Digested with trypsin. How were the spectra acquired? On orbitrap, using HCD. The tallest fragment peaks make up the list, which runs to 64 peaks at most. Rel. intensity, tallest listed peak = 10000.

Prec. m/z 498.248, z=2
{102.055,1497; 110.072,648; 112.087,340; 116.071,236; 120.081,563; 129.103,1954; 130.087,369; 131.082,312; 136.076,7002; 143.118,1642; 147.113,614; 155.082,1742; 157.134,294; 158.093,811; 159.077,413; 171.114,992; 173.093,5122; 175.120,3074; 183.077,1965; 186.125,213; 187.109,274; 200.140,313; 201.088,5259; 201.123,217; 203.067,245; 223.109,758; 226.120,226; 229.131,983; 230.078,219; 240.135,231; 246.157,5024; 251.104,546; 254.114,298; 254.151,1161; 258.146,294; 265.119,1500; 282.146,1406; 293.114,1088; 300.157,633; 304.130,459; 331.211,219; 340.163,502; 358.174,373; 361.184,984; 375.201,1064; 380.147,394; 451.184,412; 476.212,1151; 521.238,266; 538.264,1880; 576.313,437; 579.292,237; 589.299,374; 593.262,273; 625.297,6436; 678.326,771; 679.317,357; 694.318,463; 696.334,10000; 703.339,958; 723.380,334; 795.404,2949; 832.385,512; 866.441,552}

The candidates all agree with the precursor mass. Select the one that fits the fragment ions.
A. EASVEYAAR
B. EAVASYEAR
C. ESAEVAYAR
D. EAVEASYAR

B fits best. A count of matched b and y ions gives 5 for A, 10 for B, 3 for C and 7 for D.

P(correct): 0.90
Peaks accounted for: 102.055 a1, 112.087 R-NH3 immonium, 131.082 internal AS-CO, 136.076 Y immonium, 143.118 internal AV-CO, 158.093 y1-NH3, 159.077 internal AS, 171.114 internal AV, 173.093 a2, 175.120 y1, 183.077 b2-H2O, 201.088 b2, 223.109 internal SY-CO, 229.131 y2-NH3, 240.135 internal VAS-H2O, 246.157 y2, 251.104 internal SY, 258.146 internal VAS, 265.119 internal YE-CO, 282.146 b3-H2O, 293.114 internal YE, 300.157 b3, 358.174 y3-NH3, 375.201 y3, 380.147 internal SYE, 451.184 internal ASYE, 521.238 y4-NH3, 538.264 y4, 625.297 y5, 678.326 y6-H2O, 696.334 y6, 795.404 y7, 866.441 y8